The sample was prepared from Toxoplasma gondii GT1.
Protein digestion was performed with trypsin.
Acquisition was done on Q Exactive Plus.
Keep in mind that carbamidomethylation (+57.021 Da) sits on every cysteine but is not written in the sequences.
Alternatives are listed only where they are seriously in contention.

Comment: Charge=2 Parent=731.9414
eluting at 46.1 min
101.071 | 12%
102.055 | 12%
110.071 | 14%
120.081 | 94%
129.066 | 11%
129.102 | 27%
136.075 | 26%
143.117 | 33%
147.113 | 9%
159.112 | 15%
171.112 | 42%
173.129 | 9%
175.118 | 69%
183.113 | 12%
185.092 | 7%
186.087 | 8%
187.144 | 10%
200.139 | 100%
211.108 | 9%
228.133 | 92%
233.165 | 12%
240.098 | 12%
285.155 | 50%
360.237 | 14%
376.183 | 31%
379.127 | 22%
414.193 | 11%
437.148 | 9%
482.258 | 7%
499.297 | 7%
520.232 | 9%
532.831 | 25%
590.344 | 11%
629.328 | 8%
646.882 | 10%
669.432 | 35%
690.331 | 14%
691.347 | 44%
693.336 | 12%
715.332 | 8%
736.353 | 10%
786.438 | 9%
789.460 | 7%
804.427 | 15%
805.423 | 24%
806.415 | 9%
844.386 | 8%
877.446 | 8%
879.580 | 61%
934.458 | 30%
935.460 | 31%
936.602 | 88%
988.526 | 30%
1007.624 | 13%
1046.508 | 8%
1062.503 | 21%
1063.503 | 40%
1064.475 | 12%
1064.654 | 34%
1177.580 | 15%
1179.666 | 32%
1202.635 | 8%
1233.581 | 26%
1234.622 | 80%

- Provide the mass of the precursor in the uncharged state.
  First m/z − 1.00728, then × 2: 1461.868 Da.

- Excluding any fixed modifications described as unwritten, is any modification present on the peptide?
  Modifications to report: none.

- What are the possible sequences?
  GLLDGAGPLPLVGKR
Estimated probability: 0.99

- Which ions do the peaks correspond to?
  y1	175.12
y3	360.24
y6	669.43
y8	879.58
y9	936.60
y10	1007.62
y11	1064.65
y11++	532.83
y12	1179.67
y12++	590.34
y13++	646.88
b2	171.11
a2	143.12
int(GAG)	186.09

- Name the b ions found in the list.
  b2.

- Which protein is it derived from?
  Alanine--tRNA ligase (TGGT1_219540, S7WHV1), residues 1114 to 1128.

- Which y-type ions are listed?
  y1, y3, y6, y8, y9, y10, y11, y12 and y13.